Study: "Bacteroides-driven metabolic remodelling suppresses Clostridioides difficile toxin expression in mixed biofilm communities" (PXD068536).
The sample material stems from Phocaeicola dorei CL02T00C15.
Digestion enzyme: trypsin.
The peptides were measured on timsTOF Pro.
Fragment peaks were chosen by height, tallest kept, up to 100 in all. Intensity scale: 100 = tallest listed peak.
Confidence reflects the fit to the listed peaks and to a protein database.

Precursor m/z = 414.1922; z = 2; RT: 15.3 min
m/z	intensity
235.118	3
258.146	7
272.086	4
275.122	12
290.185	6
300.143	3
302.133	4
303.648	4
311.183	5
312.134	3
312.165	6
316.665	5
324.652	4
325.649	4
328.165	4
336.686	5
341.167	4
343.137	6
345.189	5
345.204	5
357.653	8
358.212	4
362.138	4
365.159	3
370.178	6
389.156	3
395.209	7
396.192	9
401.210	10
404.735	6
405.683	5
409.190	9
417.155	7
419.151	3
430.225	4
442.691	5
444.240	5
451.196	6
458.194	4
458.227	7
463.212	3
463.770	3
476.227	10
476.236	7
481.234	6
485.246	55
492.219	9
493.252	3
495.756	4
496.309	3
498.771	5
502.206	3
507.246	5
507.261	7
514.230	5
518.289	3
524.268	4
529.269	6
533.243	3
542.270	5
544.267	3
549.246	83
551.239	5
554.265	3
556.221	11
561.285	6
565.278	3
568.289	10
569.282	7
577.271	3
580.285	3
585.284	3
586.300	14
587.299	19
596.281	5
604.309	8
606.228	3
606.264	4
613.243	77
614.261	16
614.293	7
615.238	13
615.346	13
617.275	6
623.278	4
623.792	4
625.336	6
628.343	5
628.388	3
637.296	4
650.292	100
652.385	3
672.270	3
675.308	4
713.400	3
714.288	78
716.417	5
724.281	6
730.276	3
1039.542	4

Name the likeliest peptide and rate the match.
{"LTGM[Oxidation]SM[Oxidation]R": "near certain, 99%"}

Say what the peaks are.
* 409.190 = y3+
* 556.221 = y4+
* 613.243 = y5+
* 714.288 = y6+
* 357.653 = y6++
* 345.189 = y3-CH4SO+
* 492.219 = y4-CH4SO+
* 549.246 = y5-CH4SO+
* 650.292 = y6-CH4SO+
* 325.649 = y6-CH4SO++
* 405.683 = precursor-NH3++

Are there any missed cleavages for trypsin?
It has none.